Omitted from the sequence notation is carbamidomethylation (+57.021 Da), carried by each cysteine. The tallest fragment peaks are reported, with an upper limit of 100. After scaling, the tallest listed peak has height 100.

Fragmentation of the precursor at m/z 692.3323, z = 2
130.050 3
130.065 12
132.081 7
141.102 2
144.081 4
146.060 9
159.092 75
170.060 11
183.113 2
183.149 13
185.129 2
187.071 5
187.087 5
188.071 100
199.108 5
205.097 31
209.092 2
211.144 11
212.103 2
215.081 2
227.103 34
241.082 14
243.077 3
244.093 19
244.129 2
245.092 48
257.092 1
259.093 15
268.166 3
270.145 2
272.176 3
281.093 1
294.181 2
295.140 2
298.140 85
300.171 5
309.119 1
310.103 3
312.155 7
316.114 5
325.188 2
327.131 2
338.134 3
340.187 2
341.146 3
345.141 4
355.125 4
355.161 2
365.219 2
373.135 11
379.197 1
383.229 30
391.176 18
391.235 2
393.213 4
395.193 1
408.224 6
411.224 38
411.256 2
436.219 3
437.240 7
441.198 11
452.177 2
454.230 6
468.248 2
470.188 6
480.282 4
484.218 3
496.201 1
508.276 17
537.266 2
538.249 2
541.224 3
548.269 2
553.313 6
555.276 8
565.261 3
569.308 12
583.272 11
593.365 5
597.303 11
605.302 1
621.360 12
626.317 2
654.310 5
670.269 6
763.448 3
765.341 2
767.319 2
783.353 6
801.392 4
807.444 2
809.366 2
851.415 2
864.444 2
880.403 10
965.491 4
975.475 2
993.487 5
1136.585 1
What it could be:
1. GGEEPLPEAIWW (prob. 99%)
Modified residues: none | Chemical formula: C66H90N14O19 | Theoretical neutral mass: 1382.6507 Da | Cleavages seen: 8 of 11 | Species: Caenorhabditis elegans | Neutral mass: 1382.650 Da | Cleavage: one end was not made by the enzyme | Order not shown by the fragments: G1-E3, P7-E8
Interpreted peaks: 159.092 W immonium; 187.087 y_1-H2O; 205.097 y_1; 244.093 b_3; 298.140 int(PEA); 316.114 int(GEE); 340.187 int(EPL); 345.141 a_4; 355.125 b_4-H2O; 373.135 b_4; 391.176 y_2; 411.224 int(LPEA); 437.240 int(EPLP); 452.177 b_5-H2O; 470.188 b_5; 508.276 int(PLPEA); 555.276 a_6; 565.261 b_6-H2O; 583.272 b_6; 597.303 int(PEAIW); 621.360 int(PLPEAI); 801.392 y_6; 809.366 b_8; 880.403 b_9; 965.491 a_10; 975.475 b_10-H2O; 993.487 b_10

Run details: The sample was prepared from Caenorhabditis elegans. Conditions of this sample: strain: syp-4::ha(ie29); gfp::cosa-1(meIs8); genotype: HA-tagged SYP-4, GFP-tagged COSA-1; material: meiotic nuclei from germline; time: young adult (48 hours after L1); medium: peptone-enriched nematode growth medium with E. coli OP50; treatment: bait: anti-HA antibody (SYP-4::HA); extract: anti-HA immunoprecipitation, in-gel digestion. Proteins were digested with chymotrypsin.